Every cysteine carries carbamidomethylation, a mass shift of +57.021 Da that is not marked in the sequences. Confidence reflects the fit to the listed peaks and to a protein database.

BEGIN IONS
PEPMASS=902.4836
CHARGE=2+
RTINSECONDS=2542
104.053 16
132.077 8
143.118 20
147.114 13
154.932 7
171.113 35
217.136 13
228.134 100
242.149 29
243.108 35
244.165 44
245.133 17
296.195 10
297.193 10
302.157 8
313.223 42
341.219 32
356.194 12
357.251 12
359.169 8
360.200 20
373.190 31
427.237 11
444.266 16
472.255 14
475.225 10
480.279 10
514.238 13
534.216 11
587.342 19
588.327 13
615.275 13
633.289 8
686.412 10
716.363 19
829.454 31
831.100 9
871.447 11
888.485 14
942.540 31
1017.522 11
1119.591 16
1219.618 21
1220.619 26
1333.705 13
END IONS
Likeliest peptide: VAGLMITTEAMVTELPK
Confidence: 99%
Theoretical neutral mass: 1802.9522 Da | Error: +0.3 ppm | Explained intensity: 63% | Organism: Vibrio anguillarum | Neutral mass: 1802.953 Da | Residues the ladder does not order: V1-A2, A10-M11, T13-E14
Identified fragments: 104.053 is immonium M; 143.118 is a(2); 147.114 is y(1); 171.113 is b(2); 217.136 is internal LM-28; 228.134 is b(3); 242.149 is internal AGL; 244.165 is y(2); 245.133 is internal LM; 313.223 is a(4); 341.219 is b(4); 357.251 is y(3); 373.190 is internal AGLM; 444.266 is a(5); 472.255 is b(5); 587.342 is y(5); 686.412 is y(6); 871.447 is y(8)-17; 888.485 is y(8); 1017.522 is y(9); 1219.618 is y(11); 1220.619 is y(11) iso1

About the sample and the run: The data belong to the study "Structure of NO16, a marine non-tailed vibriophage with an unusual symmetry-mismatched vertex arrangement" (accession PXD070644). Species listed for the study: Vibrio anguillarum and Elsinorevirus NO16. Experimental condition: material: SDS-PAGE gel band (60 kDa) of purified phage preparation; extract: in-gel trypsin digestion. Enzymatic digestion was performed using trypsin. Spectra were acquired by HCD fragmentation; the instrument was Orbitrap Exploris 240.